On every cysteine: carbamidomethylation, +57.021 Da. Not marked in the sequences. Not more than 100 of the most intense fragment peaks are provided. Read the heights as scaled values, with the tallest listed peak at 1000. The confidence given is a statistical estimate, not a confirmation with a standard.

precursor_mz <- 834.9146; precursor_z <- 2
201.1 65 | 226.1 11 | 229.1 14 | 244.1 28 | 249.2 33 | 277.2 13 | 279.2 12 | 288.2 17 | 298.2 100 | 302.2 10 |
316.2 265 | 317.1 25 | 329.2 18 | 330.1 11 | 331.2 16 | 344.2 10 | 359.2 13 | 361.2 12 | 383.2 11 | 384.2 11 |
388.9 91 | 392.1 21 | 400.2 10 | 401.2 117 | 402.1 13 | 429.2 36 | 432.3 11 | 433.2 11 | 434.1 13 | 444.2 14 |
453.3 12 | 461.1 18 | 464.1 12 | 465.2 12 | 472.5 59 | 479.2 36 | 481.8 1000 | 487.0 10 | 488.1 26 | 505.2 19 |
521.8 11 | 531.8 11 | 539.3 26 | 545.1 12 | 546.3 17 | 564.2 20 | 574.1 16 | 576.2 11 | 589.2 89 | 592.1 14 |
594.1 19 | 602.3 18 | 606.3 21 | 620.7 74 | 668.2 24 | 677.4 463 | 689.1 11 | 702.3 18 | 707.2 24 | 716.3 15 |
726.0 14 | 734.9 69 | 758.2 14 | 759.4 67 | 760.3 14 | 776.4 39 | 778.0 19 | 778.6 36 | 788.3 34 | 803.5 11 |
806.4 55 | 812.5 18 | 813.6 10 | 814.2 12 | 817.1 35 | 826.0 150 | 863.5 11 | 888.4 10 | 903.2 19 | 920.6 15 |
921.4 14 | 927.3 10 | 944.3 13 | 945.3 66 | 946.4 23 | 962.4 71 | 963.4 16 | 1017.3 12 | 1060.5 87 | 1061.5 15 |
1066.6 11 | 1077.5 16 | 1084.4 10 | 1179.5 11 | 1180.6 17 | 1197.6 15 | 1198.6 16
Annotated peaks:
- y(5), 606.3
- y(7) +GI, 776.4
- y(7)^2+, 388.9
- y(9) +GE, 962.4
- y(9)^2+, 481.8
- y(10)^2+ +D, 539.3
- y(11)^2+ +Y, 620.7
- y(12)^2+ +I, 677.4
- y(13)^2+ +D, 734.9
- b(2) +IS, 201.1
- b(3) +D, 316.2
- b(4) +I, 429.2
- b(6) +YD, 707.2
- y(4)-NH3, 488.1
- y(5)-NH3, 589.2
- y(7)-NH3, 759.4
- y(10)-NH3, 1060.5
- b(3)-H2O, 298.2
- a(4) or y(3)-NH3, 401.2
- precursor-H2O^2+, 826.0
- y(7)-NH3 M+1, 760.3
- y(9) M+1, 963.4
- y(10)-NH3 M+1, 1061.5
Best candidate: ISDIYDGEGITSSRR - almost certain
Modified residues: none
Molecular formula: C69H113N21O27
Bond coverage: 7 of 14
Source protein: Phosphopentomutase (drm, P46353)
Protein positions: 243-257
Protein's organism: Bacillus subtilis
Precursor neutral mass: 1667.815 Da

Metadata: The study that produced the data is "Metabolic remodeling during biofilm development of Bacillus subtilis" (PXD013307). The sample analysed here came from Bacillus subtilis subsp. subtilis NCIB 3610 = ATCC 6051 = DSM 10. The sample: strain: NCIB 3610; material: pellicle biofilm cells; time: 28 h. Enzyme used for proteolysis: trypsin. These are HCD spectra. MS2 resolution: low (0.5 m/z tolerance).